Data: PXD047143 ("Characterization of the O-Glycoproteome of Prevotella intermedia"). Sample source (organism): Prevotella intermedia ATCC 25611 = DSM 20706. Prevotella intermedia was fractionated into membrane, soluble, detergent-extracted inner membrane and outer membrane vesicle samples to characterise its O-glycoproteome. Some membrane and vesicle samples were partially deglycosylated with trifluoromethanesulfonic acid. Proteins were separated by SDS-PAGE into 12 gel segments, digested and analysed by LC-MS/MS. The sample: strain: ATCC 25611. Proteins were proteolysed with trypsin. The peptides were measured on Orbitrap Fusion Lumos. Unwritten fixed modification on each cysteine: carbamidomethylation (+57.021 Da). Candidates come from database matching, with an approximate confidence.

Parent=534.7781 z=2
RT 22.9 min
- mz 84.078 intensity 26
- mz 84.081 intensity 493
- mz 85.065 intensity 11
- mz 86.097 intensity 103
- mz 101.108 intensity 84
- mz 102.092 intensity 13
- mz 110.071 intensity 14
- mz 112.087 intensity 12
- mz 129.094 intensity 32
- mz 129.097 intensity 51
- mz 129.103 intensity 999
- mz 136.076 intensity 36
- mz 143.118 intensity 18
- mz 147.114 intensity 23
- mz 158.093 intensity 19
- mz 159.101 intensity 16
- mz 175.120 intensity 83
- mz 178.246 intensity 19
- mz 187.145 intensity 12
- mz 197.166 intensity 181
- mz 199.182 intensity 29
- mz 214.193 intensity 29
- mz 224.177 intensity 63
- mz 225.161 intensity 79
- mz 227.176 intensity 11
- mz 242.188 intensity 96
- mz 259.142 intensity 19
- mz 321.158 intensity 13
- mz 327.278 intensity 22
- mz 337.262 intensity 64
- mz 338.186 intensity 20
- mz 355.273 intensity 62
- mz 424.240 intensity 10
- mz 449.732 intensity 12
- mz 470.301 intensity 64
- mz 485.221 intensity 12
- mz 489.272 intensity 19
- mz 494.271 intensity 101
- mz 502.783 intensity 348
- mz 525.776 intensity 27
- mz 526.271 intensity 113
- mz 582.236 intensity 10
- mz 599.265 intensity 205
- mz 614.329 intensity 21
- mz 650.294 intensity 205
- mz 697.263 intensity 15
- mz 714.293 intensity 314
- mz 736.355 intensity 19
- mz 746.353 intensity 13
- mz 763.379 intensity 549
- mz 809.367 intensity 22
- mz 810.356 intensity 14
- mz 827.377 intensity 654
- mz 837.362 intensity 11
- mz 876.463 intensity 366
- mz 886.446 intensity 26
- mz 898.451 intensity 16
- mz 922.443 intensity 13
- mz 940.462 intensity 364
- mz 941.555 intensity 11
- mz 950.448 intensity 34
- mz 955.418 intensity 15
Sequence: KLIDNM[Oxidation]YR (prob. 99%)
Mods: oxidation on M6
Intensity explained: 73%
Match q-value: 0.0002
Residues whose order the peaks leave open: none
Assignments:
827.377: y6
763.379: y6-CH4SO
84.081: imm(K-NH3)
876.463: y7-CH4SO
940.462: y7
502.783: p-CH4SO^2
714.293: y5
650.294: y5-CH4SO
599.265: y4
526.271: p-NH3^2
86.097: imm(L/I)
242.188: b2
101.108: a1
175.120: y1
225.161: b2-NH3
470.301: b4
337.262: b3-H2O
224.177: b2-H2O
355.273: b3
136.076: imm(Y)
199.182: int LI-CO
214.193: a2
525.776: p-H2O^2
327.278: a3
809.367: y6-H2O
338.186: y2
158.093: y1-NH3
697.263: y5-NH3
810.356: y6-NH3
321.158: y2-NH3
922.443: y7-H2O
485.221: y3
112.087: imm(R-NH3)
227.176: int LI
582.236: y4-NH3